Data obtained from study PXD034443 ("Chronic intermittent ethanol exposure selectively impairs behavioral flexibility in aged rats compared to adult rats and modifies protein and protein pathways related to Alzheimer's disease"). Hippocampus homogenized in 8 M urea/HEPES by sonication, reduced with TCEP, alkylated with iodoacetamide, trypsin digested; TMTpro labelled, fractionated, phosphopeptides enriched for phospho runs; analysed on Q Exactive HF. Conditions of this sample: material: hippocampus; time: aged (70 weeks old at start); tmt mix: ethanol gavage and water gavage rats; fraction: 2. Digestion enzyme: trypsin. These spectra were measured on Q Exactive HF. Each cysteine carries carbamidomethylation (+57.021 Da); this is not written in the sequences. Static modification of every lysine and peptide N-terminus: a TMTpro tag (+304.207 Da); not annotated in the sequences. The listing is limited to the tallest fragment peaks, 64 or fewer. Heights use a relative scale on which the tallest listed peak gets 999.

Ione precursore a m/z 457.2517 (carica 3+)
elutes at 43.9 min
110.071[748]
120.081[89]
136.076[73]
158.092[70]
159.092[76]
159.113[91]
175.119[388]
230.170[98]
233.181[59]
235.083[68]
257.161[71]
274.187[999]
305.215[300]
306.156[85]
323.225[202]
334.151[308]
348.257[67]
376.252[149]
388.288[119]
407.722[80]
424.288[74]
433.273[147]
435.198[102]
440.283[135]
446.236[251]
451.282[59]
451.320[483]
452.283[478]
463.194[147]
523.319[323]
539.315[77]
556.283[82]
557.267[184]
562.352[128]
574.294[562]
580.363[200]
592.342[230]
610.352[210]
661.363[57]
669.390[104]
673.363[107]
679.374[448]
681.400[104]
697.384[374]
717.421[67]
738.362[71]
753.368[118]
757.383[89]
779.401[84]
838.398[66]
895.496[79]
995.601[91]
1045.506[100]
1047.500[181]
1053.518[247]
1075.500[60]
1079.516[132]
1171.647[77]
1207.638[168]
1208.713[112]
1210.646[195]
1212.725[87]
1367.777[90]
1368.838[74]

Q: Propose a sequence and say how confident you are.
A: FASSVQGDVR 99%

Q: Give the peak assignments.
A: 120.081 -> immonium F, 158.092 -> y1-NH3, 175.119 -> y1, 257.161 -> y2-NH3, 274.187 -> y2, 305.215 -> tag ion, 424.288 -> a1, 446.236 -> y4, 452.283 -> b1, 523.319 -> b2, 556.283 -> y5-H2O, 557.267 -> y5-NH3, 574.294 -> y5, 592.342 -> b3-H2O, 610.352 -> b3, 669.390 -> a4, 673.363 -> y6, 679.374 -> b4-H2O, 697.384 -> b4

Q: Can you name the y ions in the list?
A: y1, y2, y4, y5 and y6.

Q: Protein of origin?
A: Ketimine reductase mu-crystallin (Crym, Q9QYU4), residues 176 to 185.

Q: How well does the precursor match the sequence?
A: Computed m/z 457.2513, giving +0.8 ppm error.